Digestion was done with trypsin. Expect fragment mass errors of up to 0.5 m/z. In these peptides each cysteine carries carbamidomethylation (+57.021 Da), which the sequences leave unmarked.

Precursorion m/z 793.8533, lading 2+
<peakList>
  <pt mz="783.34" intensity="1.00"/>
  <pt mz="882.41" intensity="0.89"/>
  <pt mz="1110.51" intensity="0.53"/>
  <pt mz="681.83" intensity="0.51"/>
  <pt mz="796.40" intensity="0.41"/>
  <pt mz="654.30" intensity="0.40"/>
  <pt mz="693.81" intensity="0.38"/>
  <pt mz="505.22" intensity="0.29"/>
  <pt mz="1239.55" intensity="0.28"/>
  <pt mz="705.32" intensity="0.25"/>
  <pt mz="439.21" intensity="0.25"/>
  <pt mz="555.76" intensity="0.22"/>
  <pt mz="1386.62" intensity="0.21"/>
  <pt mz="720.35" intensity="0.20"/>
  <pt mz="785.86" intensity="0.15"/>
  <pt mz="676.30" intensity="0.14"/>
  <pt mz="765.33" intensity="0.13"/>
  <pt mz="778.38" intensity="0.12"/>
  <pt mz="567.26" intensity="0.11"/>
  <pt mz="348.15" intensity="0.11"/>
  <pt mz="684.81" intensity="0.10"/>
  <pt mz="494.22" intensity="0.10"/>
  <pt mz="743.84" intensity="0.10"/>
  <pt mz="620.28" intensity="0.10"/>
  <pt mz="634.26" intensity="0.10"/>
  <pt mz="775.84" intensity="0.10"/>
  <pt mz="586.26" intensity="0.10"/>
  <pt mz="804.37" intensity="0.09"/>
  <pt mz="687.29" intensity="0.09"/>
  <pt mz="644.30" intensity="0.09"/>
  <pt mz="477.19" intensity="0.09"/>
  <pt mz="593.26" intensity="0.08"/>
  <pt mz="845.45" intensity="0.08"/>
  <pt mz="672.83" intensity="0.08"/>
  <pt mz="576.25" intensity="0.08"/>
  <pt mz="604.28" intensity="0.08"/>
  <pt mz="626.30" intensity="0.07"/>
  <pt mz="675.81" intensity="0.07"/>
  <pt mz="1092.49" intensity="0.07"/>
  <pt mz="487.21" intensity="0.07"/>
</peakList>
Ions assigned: y6 (783.34), y7 (882.41), y8 (1110.51), y5 (654.30), y10++ (693.81), y9 (1239.55), b5 (705.32), y3 (439.21), y8++ (555.76), y10 (1386.62), y6-H2O (765.33), y4 (567.26), b3 (348.15), y10-H2O++ (684.81), y9++ (620.28), b6 (804.37), b5-H2O (687.29), b4 (477.19), y8-H2O (1092.49)
Plausible peptides: {"AEFEK(+100.02)VESQYEK": "high"}
Elemental formula: C70H103N15O27
Error: -14.3 ppm
Explained intensity: 64%
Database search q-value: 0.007
Measured neutral mass: 1585.692 Da
Order taken from the database: A1-E2, Y10-K12